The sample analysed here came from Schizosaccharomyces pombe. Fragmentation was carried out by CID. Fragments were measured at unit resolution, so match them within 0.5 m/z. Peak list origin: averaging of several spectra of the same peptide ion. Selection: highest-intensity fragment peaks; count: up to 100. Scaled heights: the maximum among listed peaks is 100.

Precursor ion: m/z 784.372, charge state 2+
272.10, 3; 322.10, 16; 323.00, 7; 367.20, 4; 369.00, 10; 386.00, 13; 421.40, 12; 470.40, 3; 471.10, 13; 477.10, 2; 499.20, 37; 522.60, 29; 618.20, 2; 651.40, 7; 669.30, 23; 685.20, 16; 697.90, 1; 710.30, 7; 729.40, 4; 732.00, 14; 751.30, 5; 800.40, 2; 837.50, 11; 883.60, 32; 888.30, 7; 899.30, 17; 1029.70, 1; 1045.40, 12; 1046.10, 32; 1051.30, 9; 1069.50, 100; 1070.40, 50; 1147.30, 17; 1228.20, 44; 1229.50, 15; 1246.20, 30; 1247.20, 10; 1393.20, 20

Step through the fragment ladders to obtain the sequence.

Precursor: m/z 784.372; charge: 2+; neutral mass: 1566.729 Da.

The y series goes from the C-terminus, and its starting value is water plus a proton (19.018):
y2 322.10: +303.08 = possibly F + R, or M(+15.99) + R (order not shown)
y3 421.40: +99.30 = V
y5 669.30: +247.90 = possibly F + T, or M(+15.99) + T (order not shown)
y7 883.60: +214.30 = possibly D + V, or L/I + T (order not shown)
y8 1069.50: +185.90 = W
From the final y ion to the full peptide (MH+): 498.24 = an unresolved gap

We read the b series from the N-terminus, starting from a proton (1.007):
b2 272.10: +271.09 = possibly D + R (order not shown)
b3 386.00: +113.90 = N
b4 499.20: +113.20 = L/I
b5 685.20: +186.00 = W
b6 800.40: +115.20 = D
b7 899.30: +98.90 = V
b8 1046.10: +146.80 = F
b9 1147.30: +101.20 = T
Spacing between the final b ion and MH+ minus water: 402.43 = an unresolved gap

That gives (271.09 Da)NLWDVFTV(303.08 Da); these steps do not settle the rest. Mass does not tell L from I, so L stands for either.

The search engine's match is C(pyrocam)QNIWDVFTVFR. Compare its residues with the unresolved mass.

C(pyrocam)Q weighs 271.063, for the gap of 271.09.
FR weighs 303.170, for the gap of 303.08.
Peptide mass: 1566.729 Da (calculated).

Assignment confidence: 0.99
Peaks accounted for:
ion	m/z
y2+	322.10
y3+	421.40
y5+	669.30
y7+	883.60
y8+	1069.50
b2+	272.10
b3+	386.00
b4+	499.20
b5+	685.20
b6+	800.40
b7+	899.30
b8+	1046.10
b9+	1147.30
y5-H2O+	651.40
y6-NH3+	751.30
b3-NH3+	369.00
b10-NH3+	1229.50
a4+	471.10
y8+ isotope	1070.40